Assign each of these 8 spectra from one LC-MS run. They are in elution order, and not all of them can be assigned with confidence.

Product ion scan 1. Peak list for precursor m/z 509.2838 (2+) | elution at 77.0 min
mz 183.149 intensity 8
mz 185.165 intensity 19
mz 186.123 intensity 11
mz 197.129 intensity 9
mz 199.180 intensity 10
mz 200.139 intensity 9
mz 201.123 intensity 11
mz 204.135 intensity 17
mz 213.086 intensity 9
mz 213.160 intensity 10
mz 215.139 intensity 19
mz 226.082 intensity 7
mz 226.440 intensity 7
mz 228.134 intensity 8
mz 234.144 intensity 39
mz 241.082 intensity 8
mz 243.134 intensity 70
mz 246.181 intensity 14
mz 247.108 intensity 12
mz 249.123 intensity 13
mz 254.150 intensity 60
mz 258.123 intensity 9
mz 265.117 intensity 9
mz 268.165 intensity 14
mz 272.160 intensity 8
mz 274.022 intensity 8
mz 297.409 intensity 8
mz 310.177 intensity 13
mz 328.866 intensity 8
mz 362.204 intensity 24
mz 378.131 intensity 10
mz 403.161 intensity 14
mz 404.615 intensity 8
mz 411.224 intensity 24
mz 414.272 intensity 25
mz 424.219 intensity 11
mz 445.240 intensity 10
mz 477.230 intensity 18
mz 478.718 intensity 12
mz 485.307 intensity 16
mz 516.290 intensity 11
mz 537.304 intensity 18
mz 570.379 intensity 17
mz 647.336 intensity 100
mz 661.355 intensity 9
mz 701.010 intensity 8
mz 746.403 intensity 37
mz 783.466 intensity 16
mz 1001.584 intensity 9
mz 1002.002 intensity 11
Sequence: ASLVGLN(deam)GTGK (confidence 99%)
Formula: C43H76N12O16
Measured neutral mass: 1016.553 Da
Ions assigned: 647.336: y7; 254.150: b3-H2O; 746.403: y8; 362.204: y4; 477.230: y5; 204.135: y2; 186.123: y2-H2O; 272.160: b3

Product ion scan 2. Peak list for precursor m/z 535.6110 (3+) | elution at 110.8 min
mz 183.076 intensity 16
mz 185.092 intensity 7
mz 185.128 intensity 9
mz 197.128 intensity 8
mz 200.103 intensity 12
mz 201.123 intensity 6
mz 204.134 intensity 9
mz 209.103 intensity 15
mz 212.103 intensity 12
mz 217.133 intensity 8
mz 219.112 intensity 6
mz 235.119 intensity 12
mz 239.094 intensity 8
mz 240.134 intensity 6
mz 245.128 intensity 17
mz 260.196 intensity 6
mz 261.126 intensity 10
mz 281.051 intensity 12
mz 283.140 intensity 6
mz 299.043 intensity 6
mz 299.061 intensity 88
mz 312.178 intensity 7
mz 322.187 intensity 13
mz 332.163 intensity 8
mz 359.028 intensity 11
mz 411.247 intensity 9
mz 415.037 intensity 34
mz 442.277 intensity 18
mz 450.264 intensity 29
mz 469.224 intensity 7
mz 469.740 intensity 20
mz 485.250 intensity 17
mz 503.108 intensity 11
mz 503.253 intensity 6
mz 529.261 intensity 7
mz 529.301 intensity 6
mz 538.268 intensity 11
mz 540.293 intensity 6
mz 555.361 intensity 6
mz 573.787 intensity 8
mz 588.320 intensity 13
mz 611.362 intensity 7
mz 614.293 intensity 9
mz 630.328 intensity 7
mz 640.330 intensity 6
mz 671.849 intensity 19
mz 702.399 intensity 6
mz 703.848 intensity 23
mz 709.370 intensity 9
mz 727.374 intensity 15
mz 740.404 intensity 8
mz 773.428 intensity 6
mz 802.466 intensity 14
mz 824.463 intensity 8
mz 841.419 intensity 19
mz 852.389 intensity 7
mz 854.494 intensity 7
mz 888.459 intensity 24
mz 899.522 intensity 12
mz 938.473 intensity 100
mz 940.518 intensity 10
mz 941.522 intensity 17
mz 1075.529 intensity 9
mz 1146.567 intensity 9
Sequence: WNGAPHSIESLVHR isolated at M+2 (confidence 60%); else WN(deam)GAPHSIESLVHR isolated at M+1 (confidence 5%)
Either deamidation, or the instrument picked a heavier isotope.
Measured neutral mass: 1603.811 Da (M+2 peak)
Ions assigned for the first candidate: 941.522: y8 isotope; 940.518: y8; 411.247: y3; 740.404: y6; 312.178: y2; 529.261: precursor-NH3+++; 611.362: y5

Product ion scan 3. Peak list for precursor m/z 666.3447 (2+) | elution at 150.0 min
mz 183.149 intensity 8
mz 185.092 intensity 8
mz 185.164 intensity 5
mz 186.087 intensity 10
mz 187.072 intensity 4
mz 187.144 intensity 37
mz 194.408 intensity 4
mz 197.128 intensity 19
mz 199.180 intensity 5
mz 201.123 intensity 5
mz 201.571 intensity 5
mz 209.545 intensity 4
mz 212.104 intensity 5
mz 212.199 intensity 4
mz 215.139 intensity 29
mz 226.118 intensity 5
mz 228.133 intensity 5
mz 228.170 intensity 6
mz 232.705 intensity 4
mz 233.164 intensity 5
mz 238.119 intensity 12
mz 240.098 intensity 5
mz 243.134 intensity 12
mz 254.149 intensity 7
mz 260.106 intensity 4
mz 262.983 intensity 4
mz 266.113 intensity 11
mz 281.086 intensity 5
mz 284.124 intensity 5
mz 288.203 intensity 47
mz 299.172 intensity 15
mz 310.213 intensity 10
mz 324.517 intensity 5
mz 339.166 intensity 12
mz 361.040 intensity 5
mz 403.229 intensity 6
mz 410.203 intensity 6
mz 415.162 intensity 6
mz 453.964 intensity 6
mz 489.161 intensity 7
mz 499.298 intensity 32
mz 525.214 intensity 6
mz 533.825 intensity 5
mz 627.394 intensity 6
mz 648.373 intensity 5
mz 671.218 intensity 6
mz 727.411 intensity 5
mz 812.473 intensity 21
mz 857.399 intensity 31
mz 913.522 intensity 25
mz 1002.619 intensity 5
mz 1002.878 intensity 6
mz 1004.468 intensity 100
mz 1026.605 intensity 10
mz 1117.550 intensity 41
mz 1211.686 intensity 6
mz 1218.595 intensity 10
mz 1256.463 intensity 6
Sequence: LTIFD(-h2o)DELDLR (confidence 35%); else LTIFDD(-h2o)ELDLR (confidence 35%); else LTIFDDE(-h2o)LDLR (confidence 15%)
Too few site-determining ions to place the modification firmly.
Measured neutral mass: 1330.675 Da
Ions assigned for the first candidate: 1004.468: y8; 288.203: y2; 1117.550: y9; 187.144: a2; 857.399: y7; 215.139: b2; 197.128: b2-H2O; 243.134: internal EL; 1218.595: y10; 310.213: b3-H2O; 489.161: internal FD(-h2o)DE; 403.229: y3

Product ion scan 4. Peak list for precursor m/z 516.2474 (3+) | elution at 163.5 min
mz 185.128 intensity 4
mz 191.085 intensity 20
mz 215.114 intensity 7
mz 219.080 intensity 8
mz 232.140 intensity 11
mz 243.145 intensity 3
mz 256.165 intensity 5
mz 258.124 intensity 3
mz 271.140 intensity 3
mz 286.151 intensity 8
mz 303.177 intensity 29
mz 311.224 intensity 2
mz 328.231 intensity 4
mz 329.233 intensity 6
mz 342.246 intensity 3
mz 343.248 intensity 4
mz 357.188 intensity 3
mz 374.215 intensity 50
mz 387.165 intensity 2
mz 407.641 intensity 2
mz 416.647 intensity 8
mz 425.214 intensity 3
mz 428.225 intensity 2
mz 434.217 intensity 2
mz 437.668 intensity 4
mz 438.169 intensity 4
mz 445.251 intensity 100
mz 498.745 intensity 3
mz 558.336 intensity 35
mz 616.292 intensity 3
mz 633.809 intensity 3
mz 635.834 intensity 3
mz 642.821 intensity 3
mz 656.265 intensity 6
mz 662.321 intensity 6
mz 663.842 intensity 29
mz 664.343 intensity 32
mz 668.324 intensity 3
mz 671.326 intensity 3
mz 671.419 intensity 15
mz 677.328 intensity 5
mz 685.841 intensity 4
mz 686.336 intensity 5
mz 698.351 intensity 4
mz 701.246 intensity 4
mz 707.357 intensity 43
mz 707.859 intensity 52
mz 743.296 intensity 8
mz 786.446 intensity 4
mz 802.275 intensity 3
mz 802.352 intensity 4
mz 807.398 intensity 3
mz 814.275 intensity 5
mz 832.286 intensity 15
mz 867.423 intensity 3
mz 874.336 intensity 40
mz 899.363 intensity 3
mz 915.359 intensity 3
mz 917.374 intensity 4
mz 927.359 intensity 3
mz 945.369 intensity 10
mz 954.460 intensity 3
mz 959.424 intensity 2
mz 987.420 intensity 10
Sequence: unassigned
Measured neutral mass: 1545.720 Da

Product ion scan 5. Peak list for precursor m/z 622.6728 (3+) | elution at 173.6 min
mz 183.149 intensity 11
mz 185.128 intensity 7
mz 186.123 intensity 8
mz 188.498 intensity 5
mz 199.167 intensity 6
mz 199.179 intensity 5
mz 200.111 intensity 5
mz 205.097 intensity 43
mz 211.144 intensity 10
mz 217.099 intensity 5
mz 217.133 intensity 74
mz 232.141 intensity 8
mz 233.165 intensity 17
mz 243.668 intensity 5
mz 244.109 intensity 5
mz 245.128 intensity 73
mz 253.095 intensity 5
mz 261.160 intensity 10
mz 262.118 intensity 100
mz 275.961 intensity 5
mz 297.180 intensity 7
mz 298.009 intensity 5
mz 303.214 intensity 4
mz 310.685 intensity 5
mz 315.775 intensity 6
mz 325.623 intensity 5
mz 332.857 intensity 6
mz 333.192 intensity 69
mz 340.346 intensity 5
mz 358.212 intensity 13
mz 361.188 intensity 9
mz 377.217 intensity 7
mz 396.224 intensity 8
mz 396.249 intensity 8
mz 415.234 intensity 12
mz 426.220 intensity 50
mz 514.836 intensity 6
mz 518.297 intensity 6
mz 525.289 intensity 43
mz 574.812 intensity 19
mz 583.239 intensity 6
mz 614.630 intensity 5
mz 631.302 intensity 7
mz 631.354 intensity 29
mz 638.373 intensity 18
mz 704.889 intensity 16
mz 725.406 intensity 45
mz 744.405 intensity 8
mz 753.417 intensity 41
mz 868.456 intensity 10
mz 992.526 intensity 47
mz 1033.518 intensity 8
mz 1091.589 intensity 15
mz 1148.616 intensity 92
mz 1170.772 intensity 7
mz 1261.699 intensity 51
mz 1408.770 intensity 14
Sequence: FGGVPFLGVD(-h2o)GISIVGHGR (confidence 85%)
Formula: C87H132N24O22
Measured neutral mass: 1864.997 Da
Ions assigned: 262.118: b3; 1148.616: y12; 217.133: internal PF-CO; 245.128: internal PF; 333.192: a4; 1261.699: y13; 426.220: y4; 992.526: y10; 725.406: y7; 525.289: y5; 205.097: b2; 753.417: y15++; 631.354: y13++; 574.812: y12++; 638.373: y6; 233.165: internal FL-CO; 704.889: y14++; 1091.589: y11; 1408.770: y14; 358.212: internal PFL; 415.234: internal PFLG; 261.160: internal FL; 361.188: b4; 232.141: y2; 744.405: y15-H2O++; 244.109: b3-H2O

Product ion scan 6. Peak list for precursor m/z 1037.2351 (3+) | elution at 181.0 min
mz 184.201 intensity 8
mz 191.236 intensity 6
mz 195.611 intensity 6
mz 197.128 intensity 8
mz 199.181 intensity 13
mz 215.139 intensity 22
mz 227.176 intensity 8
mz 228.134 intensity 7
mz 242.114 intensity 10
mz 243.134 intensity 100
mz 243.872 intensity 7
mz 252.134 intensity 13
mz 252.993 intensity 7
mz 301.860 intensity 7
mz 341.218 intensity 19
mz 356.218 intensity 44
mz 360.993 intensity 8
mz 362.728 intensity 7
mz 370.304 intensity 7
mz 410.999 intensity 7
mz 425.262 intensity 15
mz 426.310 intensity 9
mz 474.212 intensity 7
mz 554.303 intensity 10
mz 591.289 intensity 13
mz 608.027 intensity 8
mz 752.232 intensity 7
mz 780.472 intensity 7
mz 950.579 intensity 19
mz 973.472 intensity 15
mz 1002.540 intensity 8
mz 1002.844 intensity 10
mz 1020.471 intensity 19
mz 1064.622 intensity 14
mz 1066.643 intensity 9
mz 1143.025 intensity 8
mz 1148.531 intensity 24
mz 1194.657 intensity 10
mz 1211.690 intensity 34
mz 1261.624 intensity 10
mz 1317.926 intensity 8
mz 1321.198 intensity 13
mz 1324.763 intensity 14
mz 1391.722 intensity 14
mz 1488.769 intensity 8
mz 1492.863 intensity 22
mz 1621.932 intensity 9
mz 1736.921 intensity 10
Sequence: LELIPDAGHLSNLDQPAIFNGILLEHLR isolated at M+1 (confidence 75%); else LELIPDAGHLSNLDQ(deam)PAIFNGILLEHLR (confidence 10%)
Either deamidation, or the instrument picked a heavier isotope.
Measured neutral mass: 3108.683 Da (M+1 peak)
Ions assigned for the first candidate: 243.134: b2; 356.218: b3; 1211.690: y10; 215.139: a2; 1492.863: y13; 950.579: y8; 425.262: y3; 1064.622: y9; 1324.763: y11; 591.289: internal PDAGHL; 199.181: internal LI-CO; 554.303: y4; 1194.657: y10-NH3; 227.176: internal LI; 1488.769: b14; 228.134: internal NL; 780.472: y6

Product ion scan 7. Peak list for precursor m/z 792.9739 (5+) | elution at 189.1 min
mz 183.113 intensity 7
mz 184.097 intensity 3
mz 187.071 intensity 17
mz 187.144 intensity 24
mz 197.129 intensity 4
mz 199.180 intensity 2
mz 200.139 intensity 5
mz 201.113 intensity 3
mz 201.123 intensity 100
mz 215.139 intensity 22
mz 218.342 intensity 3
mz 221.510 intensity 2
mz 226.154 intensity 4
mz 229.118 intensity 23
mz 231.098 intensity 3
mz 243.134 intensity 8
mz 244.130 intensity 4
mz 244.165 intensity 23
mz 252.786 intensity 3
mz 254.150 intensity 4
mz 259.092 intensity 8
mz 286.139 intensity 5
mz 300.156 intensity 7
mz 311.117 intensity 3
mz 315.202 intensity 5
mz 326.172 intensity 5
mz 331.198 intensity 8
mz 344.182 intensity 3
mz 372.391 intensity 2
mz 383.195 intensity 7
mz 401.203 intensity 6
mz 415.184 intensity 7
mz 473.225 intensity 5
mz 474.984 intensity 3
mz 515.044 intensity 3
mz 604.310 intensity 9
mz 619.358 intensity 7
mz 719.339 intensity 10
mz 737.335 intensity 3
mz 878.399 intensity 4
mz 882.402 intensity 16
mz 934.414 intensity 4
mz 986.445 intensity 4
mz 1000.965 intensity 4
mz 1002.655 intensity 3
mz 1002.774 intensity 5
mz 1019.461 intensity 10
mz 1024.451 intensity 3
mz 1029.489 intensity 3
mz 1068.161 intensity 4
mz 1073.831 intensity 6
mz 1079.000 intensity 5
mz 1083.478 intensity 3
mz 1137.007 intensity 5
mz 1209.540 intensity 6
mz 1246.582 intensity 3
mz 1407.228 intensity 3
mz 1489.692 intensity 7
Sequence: DLGEITIEEIDKWFDTGLEHEGWNLHYDSWSPK isolated at M+1 (confidence 90%)
Formula: C181H255N43O58
Measured neutral mass: 3959.833 Da (M+1 peak)
Ions assigned: 201.123: a2; 187.144: internal IT-CO; 244.165: y2; 229.118: b2; 215.139: internal IT; 187.071: internal GE; 882.402: y7; 719.339: y6; 1019.461: y8; 604.310: y5; 243.134: internal EI; 259.092: internal EE; 331.198: y3; 1489.692: y12; 300.156: internal LGE; 415.184: b4; 1209.540: y20++; 401.203: internal GEIT; 473.225: internal TIEE; 326.172: internal EIT-H2O; 286.139: b3; 244.130: internal DK; 226.154: y2-H2O; 878.399: y14++; 934.414: y15-NH3++; 197.129: internal IT-H2O; 1246.582: y10; 231.098: internal EE-CO; 344.182: internal EIT

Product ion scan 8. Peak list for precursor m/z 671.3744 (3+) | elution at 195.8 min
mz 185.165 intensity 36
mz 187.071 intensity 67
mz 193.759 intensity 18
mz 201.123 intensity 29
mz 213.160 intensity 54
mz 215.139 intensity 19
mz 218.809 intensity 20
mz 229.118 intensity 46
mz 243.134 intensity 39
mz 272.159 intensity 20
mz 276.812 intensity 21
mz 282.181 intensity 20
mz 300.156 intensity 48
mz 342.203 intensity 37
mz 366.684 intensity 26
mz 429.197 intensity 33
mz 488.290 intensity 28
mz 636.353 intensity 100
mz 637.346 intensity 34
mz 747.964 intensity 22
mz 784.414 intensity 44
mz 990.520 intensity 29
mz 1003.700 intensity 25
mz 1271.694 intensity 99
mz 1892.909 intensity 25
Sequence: DALEVLVPAIFHAFPMLK isolated at M+1 (confidence 90%)
Formula: C97H151N21O23S
Measured neutral mass: 2011.101 Da (M+1 peak)
Ions assigned: 636.353: y11++; 1271.694: y11; 187.071: b2; 213.160: internal VL; 300.156: b3; 229.118: internal EV; 243.134: internal LE; 342.203: internal LEV; 185.165: internal VL-CO; 637.346: internal PAIFHA; 429.197: b4; 201.123: internal EV-CO; 990.520: y8; 488.290: y4; 282.181: internal PAI; 272.159: a3; 215.139: internal LE-CO

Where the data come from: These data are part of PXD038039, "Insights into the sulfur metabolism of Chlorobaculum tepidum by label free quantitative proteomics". The sample under study is from Chlorobaculum tepidum TLS. The sample: material: whole cell lysate; time: 40 hours post incubation. Protease: trypsin. Spectra were acquired by HCD fragmentation.